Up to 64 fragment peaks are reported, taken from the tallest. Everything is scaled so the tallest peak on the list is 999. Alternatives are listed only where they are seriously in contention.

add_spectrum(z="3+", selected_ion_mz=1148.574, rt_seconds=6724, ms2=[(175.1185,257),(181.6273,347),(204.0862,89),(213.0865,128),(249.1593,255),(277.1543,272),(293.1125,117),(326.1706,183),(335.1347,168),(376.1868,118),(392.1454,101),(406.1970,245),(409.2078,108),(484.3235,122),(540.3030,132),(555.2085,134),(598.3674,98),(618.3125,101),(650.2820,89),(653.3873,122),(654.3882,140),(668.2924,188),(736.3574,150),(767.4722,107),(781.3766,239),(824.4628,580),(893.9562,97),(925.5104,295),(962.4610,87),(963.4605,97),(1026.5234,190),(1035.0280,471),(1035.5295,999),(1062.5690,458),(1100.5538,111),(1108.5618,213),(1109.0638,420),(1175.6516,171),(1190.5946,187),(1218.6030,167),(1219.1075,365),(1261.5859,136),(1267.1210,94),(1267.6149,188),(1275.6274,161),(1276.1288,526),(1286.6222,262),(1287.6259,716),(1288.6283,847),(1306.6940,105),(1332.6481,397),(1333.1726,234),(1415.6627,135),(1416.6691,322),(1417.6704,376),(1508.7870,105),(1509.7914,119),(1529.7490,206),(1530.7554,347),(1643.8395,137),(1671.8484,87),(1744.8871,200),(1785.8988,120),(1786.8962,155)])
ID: LYEFDLINGYFPSVNYTTMIHTPENPVIR (0.99)
Modifications: none
Elemental formula: C160H235N37O46S
Intensity explained: 52%
Cleavages seen: 19 of 28
Precursor neutral mass: 3442.700 Da
Residues the ladder does not order: L1-Y2, F4-D5, G9-Y10, P12-V14, P23-E24, P26-I28
Interpreted peaks:
y18^2 M+1 1035.53
y7 824.46
y18^2 1035.03
y9 1062.57
y19^2 M+1 1109.06
y21^2 M+1 1219.11
y8 925.51
b2 277.15
y1 175.12
a2 249.16
b3 406.20
b6 781.38
y19^2 1108.56
y18-17^2 1026.52
b5 668.29
y22-17^2 M+1 1267.61
y10 1175.65
int NGY 335.13
y21^2 1218.60
y22^2 1275.63
y15 M+1 1786.90
int YEFD 555.21
y4 484.32
y15 1785.90
y13 M+1 1509.79
int FDL 376.19
y13 1508.79
y11 1306.69
int EFD 392.15
y5 598.37
y22-17^2 1267.12
b5-18 650.28
y14 1671.85

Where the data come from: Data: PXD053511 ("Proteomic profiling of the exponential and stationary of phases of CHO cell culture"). Sample organism: Cricetulus griseus. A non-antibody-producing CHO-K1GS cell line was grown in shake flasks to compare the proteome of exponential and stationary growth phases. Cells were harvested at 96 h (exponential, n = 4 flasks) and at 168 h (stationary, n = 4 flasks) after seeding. Sample conditions: strain: CHO-K1GS (non-antibody producing); material: cell pellet; medium: CD FortiCHO with 4 mM L-glutamine; treatment: cycloheximide before harvest; dose: 100 µg/ml for 5 min; time: 96 h (exponential phase). The proteins were cleaved with trypsin. The mass spectrometer used was Orbitrap Eclipse, with HCD as the fragmentation method.